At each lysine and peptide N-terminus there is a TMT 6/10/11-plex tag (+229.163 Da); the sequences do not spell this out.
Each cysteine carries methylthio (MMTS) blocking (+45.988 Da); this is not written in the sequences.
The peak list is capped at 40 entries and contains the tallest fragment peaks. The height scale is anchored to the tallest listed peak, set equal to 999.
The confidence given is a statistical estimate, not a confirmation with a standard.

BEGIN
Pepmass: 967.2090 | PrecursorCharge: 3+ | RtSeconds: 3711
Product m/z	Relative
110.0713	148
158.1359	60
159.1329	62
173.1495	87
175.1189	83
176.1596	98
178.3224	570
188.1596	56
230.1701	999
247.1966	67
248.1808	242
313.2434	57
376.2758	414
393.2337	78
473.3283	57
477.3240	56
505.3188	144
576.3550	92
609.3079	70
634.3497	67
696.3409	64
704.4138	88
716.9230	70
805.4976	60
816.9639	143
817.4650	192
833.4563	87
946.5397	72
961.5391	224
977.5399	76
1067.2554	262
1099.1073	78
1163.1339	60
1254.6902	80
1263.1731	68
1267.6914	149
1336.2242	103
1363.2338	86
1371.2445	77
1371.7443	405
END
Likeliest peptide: YSESVKDAQ[+0.9840]EKLEQAEK 90%
Modified residues: deamidation on Q9
Precursor mass error: +1.9 ppm
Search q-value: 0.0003
Source protein: Tropomyosin beta chain (Tpm2, P58774)
Organism: Mus musculus
Neutral mass: 2898.605 Da
Fragment annotation: 230.1701 intact tag, 376.2758 y1, 393.2337 b1, 505.3188 y2, 576.3550 y3, 609.3079 b3, 634.3497 b7²⁺, 696.3409 b4, 704.4138 y4, 716.9230 y8²⁺, 816.9639 y10²⁺, 817.4650 y10²⁺ 13C, 833.4563 y5, 946.5397 y6, 961.5391 precursor-NH3³⁺, 977.5399 b11²⁺, 1267.6914 b7

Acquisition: Organism(s): Mus musculus. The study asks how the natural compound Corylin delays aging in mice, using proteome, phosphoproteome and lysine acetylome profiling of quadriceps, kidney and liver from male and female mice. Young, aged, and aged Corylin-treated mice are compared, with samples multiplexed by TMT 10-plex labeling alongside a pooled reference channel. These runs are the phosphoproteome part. The sample: strain: C57BL/6J; material: quadriceps muscle; extract: TiO2 phosphopeptide enrichment (acetyl-lysine flow-through); sex: male; mixed groups: young, aged, aged + Corylin, pooled reference. Protease: trypsin. Spectrometer: Orbitrap Fusion Lumos.